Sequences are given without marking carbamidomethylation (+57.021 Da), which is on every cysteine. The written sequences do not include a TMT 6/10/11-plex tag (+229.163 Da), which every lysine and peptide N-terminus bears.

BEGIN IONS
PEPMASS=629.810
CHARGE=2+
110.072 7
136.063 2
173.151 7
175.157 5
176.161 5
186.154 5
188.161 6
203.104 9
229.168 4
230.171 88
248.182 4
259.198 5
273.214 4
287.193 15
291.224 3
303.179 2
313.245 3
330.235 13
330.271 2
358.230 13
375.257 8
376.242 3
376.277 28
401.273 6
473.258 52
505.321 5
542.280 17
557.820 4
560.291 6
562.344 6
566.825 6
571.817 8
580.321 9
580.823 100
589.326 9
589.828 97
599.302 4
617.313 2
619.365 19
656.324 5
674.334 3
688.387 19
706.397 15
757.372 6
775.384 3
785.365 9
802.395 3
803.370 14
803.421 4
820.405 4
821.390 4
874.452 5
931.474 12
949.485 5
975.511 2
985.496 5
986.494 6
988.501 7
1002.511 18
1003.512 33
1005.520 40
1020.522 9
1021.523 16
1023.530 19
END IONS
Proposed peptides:
1. GADS[Phospho]GGEK, 0.99
Modifications: phosphorylation on S4
Share of listed intensity explained: 47%
Protein: Protein PBDC1 (Pbdc1, Q9D0B6)
Residues: 181-188
Protein's organism: Mus musculus
Measured neutral mass: 1257.605 Da
Order not shown by the fragments: none
Fragment assignments: [(230.171, "cleaved tag"), (259.198, "a1"), (287.193, "b1"), (330.235, "a2"), (358.230, "b2"), (376.277, "y1"), (473.258, "b3"), (505.321, "y2"), (542.280, "b4-98"), (562.344, "y3"), (580.823, "parent-98^2+"), (599.302, "b5-98"), (619.365, "y4"), (656.324, "b6-98"), (688.387, "y5-98"), (785.365, "b7-98"), (803.421, "y6-98"), (874.452, "y7-98")]

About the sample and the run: Biological source: Mus musculus.